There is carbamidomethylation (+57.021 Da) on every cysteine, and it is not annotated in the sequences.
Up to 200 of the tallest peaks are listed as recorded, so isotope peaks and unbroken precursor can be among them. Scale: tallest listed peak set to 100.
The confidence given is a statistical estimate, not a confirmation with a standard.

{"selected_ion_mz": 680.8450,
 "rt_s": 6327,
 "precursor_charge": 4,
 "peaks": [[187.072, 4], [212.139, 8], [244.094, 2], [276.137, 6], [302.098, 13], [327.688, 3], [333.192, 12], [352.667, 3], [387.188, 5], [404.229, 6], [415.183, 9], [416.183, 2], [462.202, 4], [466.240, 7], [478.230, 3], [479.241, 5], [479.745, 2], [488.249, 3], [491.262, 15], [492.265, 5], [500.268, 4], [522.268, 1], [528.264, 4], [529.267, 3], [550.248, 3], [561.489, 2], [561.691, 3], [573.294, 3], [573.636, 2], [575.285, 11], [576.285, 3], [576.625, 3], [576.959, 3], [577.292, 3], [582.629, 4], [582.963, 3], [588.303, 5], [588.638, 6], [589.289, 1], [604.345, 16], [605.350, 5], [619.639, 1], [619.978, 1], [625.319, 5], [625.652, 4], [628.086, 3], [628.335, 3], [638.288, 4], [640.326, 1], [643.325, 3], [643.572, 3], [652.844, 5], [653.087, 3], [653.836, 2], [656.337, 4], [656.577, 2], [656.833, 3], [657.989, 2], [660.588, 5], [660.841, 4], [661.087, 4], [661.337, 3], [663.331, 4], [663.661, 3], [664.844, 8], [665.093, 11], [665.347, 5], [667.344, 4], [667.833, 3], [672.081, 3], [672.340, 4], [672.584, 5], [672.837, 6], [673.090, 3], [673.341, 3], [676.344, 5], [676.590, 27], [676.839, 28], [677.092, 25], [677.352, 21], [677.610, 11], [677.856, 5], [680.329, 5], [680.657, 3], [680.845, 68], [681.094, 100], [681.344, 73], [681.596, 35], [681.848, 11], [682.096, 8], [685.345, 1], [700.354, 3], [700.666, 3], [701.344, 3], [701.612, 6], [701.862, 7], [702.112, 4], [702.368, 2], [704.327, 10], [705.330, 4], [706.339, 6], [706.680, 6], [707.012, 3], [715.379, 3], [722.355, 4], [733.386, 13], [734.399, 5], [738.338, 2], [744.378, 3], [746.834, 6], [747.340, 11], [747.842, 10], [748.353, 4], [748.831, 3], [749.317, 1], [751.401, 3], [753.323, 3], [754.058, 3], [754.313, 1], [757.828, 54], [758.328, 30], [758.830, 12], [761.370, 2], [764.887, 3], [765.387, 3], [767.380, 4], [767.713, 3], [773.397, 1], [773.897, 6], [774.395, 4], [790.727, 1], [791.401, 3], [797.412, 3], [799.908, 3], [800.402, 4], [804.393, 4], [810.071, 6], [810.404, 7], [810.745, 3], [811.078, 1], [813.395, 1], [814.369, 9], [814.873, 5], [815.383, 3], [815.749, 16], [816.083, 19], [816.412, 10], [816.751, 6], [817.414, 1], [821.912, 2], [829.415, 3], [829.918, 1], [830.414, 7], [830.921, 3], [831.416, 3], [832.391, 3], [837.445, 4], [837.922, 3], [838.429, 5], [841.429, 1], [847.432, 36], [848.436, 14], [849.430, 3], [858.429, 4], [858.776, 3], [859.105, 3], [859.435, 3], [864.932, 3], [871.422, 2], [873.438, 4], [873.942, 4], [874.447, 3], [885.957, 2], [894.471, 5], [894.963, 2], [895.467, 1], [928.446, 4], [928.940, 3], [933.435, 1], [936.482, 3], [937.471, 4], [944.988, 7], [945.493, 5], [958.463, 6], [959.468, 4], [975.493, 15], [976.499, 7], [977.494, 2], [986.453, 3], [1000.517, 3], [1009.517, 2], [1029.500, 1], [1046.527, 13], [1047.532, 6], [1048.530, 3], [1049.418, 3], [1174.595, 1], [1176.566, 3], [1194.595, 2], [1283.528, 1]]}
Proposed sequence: M[Oxidation]KGELEQTKDKLEQAQNELSAWK
ID confidence: 99%
Mods: oxidation on M1; Calculated mass: 2719.3487 Da; Share of listed intensity explained: 62%; Bond coverage: 17 of 22; Taxon: Homo sapiens; Stretches of unproven order: M1-K2, G3-E4, K11-E13, W22-K23
Assignments: 333.192 y2, 404.229 y3, 491.262 y4, 604.345 y5, 733.386 y6, 847.432 y7, 975.493 y8, 488.249 y8^2+, 1046.527 y9, 1174.595 y10, 830.414 y14^2+, 894.471 y15^2+, 944.988 y16^2+, 815.749 y21^3+, 276.137 b2, 462.202 b4, 575.285 b5, 704.327 b6, 352.667 b6^2+, 832.391 b7, 933.435 b8, 1176.566 b10, 773.897 b13^2+, 837.922 b14^2+, 873.438 b15^2+, 582.629 b15^3+, 937.471 b16^2+, 625.319 b16^3+, 663.331 b17^3+, 706.339 b18^3+, 1194.595 b21^2+, 715.379 y6-H2O, 829.415 y7-H2O, 958.463 y8-NH3, 479.241 y8-H2O^2+, 1029.500 y9-NH3, 821.912 y14-NH3^2+, 885.957 y15-NH3^2+, 936.482 y16-NH3^2+, 1000.517 y17-NH3^2+, 212.139 b2-CH4SO, 640.326 b6-CH4SO, 814.369 b7-H2O, 522.268 b9-H2O^2+, 764.887 b13-H2O^2+, 765.387 b13-NH3^2+, 864.932 b15-NH3^2+, 804.393 a7, 664.844 parent-CH4SO^4+, 676.344 parent-H2O^4+, 676.590 parent-NH3^4+, 680.845 parent^4+, 187.072 int. GE, 244.094 int. NE, 479.745 y8-H2O^2+ isotope, 492.265 y4 isotope, 576.285 b5 isotope, 582.963 b15^3+ isotope, 605.350 y5 isotope, 625.652 b16^3+ isotope, 663.661 b17^3+ isotope, 665.093 parent-CH4SO^4+ isotope, 665.347 parent-CH4SO^4+ 2nd isotope, 676.839 parent-NH3^4+ isotope, 677.092 parent-NH3^4+ 2nd isotope, 681.094 parent^4+ isotope, 681.344 parent^4+ 2nd isotope, 681.596 parent^4+ 3rd isotope, 705.330 b6 isotope, 706.680 b18^3+ isotope, 707.012 b18^3+ 2nd isotope, 774.395 b13^2+ isotope, 816.083 y21^3+ isotope, 816.412 y21^3+ 2nd isotope, 816.751 y21^3+ 3rd isotope, 830.921 y14^2+ isotope, 831.416 y14^2+ 2nd isotope, 838.429 b14^2+ isotope, 848.436 y7 isotope, 873.942 b15^2+ isotope, 874.447 b15^2+ 2nd isotope, 945.493 y16^2+ isotope, 959.468 y8-NH3 isotope, 976.499 y8 isotope, 977.494 y8 2nd isotope, 1047.532 y9 isotope, 1048.530 y9 2nd isotope

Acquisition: Biological source: Homo sapiens. Experimental condition: strain: HEK293T; material: cells. The proteins had been digested by trypsin. Fragmentation was carried out by HCD.